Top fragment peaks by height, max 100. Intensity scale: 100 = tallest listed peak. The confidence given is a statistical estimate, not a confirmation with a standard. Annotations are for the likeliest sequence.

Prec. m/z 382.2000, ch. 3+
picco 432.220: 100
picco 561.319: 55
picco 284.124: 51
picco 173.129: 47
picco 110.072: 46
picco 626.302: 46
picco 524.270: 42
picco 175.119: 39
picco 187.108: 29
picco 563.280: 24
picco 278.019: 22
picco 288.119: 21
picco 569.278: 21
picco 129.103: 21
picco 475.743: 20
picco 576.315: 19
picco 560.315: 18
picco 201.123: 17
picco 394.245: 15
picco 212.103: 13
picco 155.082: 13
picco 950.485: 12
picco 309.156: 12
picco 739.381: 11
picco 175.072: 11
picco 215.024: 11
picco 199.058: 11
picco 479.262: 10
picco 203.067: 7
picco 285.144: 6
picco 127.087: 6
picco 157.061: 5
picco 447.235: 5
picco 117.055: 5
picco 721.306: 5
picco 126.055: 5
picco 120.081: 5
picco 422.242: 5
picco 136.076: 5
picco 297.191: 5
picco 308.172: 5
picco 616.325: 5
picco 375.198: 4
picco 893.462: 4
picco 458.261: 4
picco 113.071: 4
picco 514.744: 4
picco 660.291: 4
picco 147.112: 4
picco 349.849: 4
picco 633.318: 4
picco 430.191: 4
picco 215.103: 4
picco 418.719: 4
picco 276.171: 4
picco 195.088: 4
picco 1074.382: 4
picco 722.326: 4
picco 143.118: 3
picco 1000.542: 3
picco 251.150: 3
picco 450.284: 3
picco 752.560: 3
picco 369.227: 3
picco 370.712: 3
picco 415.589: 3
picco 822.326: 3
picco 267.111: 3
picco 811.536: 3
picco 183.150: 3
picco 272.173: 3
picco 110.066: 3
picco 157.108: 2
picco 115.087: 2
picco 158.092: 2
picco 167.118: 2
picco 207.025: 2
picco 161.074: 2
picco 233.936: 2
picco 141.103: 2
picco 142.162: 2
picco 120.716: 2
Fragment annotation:
175.119 y1 +R
375.198 y3 +AE
432.220 y4 +G
569.278 y5 +H
285.144 y5^2
626.302 y6 +G
739.381 y7 +L
418.719 y8^2 +P
893.462 y9 +G
447.235 y9^2
950.485 y10 +G
475.743 y10^2
524.270 y11^2 +P
349.849 y11^3
309.156 b4
576.315 b7 +PLG
157.108 y1-18
158.092 y1-17
167.118 a2
127.087 PG-28 internal
155.082 PG internal
195.088 GH internal
212.103 PGG internal
308.172 LGH internal
422.242 PGGPL internal
479.262 PGGPLG internal
110.072 imm. H
Candidate: PPGGPLGHGAER, confident
Modified residues: none | Molecular formula: C49H77N17O15 | Calculated monoisotopic mass: 1143.5785 Da | Precursor mass error: -0.3 ppm | Intensity explained: 48% | Bonds covered: 10 of 11 | Protein match: A disintegrin and metalloproteinase with thrombospondin motifs 2 (ADAMTS2, O95450) | Residues: 45-56 | Organism: Homo sapiens | Precursor neutral mass: 1143.578 Da | Order not shown by the fragments: A10-E11

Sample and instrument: In terms of species, the sample is from Homo sapiens. Note that fragmentation was by HCD.